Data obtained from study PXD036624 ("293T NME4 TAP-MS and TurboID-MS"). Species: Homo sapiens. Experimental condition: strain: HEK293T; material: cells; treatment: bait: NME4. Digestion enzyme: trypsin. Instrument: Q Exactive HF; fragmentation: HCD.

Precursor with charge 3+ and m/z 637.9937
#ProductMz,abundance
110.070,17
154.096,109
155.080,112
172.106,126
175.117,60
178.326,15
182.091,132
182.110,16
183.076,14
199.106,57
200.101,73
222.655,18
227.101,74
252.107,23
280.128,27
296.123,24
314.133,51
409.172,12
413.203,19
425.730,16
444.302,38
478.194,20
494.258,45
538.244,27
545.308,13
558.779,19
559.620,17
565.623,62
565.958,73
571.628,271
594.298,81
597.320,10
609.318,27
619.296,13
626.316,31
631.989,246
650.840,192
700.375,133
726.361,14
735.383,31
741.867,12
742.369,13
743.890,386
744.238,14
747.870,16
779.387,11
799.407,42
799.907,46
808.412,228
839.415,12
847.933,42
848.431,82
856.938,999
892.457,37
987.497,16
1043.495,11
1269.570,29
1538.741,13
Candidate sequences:
* QAPESVLAEHYQDLRR | almost certain, 99%
Molecular formula: C82H130N26O27
Calculated monoisotopic mass: 1910.9599 Da
Mass error: -0.3 ppm
Intensity explained: 84%
Bond coverage: 12 of 15
Source protein: Nucleoside diphosphate kinase, mitochondrial (NME4, O00746)
Location: 75-90
Measured neutral mass: 1910.959 Da
Interpreted peaks:
y1 175.117
y3 444.302
y3(2+) 222.655
y6(2+) 425.730
y7(2+) 494.258
y8(2+) 558.779
y9(2+) 594.298
y10(2+) 650.840
y11(2+) 700.375
y12(2+) 743.890
y13(2+) 808.412
y14(2+) 856.938
y14(3+) 571.628
y15(2+) 892.457
b2 200.101
y12-NH3(2+) 735.383
y13-H2O(2+) 799.407
y14-H2O(2+) 847.933
y14-NH3(2+) 848.431
b2-H2O 182.091
b2-NH3 183.076
b3-NH3 280.128
b4-NH3 409.172
b8-NH3 779.387
a2 172.106
precursor-H2O(3+) 631.989
PE-CO internal 199.106
PE internal 227.101
PES-H2O internal 296.123
PES internal 314.133
PESV internal 413.203
PESVLA internal 597.320
Imm-H 110.070
y13-H2O(2+) iso1 799.907